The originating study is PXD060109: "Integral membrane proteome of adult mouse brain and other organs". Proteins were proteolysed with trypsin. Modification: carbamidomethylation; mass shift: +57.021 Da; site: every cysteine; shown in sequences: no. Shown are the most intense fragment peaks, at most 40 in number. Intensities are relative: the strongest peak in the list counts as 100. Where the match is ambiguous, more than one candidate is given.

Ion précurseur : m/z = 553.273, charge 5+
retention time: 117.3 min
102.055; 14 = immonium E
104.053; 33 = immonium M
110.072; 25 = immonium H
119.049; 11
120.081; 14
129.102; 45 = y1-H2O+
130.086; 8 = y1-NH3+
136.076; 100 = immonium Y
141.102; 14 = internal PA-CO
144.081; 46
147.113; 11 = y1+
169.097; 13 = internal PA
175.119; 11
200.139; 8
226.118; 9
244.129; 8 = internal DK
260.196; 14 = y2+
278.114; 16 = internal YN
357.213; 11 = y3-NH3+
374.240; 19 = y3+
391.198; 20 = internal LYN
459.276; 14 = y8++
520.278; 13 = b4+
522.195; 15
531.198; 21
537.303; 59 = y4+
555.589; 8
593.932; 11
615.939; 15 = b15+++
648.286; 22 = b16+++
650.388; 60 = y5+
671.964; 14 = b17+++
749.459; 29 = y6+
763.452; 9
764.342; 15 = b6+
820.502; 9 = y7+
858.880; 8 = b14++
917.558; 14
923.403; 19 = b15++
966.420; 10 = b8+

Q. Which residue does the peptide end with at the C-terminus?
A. Lysine, symbol K.

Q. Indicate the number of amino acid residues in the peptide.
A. 23 residues in total.

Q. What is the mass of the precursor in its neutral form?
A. The expression (m/z − 1.00728) × 5 evaluates to 2761.329 Da.

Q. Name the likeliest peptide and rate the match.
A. YDKIEDMAMMTHLHEPAVLYNLK
ID confidence: 95%